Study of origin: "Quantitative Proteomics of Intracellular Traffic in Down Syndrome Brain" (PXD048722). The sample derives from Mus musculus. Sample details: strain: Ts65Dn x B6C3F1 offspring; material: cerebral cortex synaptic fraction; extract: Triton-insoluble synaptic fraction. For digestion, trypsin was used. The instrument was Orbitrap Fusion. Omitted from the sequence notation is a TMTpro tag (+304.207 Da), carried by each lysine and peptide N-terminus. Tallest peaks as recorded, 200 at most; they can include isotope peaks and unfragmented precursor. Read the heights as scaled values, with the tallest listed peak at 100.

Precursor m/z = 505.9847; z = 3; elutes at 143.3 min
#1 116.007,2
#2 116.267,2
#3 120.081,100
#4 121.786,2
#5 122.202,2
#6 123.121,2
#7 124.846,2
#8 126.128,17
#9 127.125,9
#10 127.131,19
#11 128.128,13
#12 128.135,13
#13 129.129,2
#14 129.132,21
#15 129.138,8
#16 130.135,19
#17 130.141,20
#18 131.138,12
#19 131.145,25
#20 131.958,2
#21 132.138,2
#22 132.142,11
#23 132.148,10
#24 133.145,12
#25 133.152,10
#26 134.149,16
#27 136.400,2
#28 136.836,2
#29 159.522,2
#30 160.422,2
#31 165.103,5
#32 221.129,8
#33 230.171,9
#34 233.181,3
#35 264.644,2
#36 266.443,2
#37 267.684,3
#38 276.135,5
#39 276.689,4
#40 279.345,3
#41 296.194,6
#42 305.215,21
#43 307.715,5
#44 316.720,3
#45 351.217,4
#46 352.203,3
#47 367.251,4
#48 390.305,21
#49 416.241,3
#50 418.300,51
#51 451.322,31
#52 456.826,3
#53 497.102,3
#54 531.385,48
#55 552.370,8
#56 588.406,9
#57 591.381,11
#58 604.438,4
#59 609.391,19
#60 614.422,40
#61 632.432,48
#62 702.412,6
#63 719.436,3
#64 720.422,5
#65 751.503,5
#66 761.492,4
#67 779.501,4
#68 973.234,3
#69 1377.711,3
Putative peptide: ILTFQGTK
Certainty: 99%
Calculated mass: 1514.9318 Da
Precursor mass error: +0.3 ppm
Share of listed intensity explained: 87%
Source protein: Neuronal cell adhesion molecule (Nrcam, Q810U4)
Species: Mus musculus
Measured neutral mass: 1514.932 Da
Assignments:
451.322,y1
552.370,y2
276.689,y2^2
609.391,y3
418.300,b1
531.385,b2
632.432,b3
779.501,b4
267.684,y2-H2O^2
591.381,y3-H2O
296.194,y3-H2O^2
719.436,y4-H2O
720.422,y4-NH3
614.422,b3-H2O
761.492,b4-H2O
390.305,a1
604.438,a3
751.503,a4
276.135,int(FQ)
120.081,Imm-F
305.215,tag ion
126.128,reporter
127.125,reporter
127.131,reporter
128.128,reporter
128.135,reporter
129.129,reporter
129.132,reporter
129.138,reporter
130.135,reporter
130.141,reporter
131.138,reporter
131.145,reporter
132.138,reporter
132.142,reporter
132.148,reporter
133.145,reporter
133.152,reporter
134.149,reporter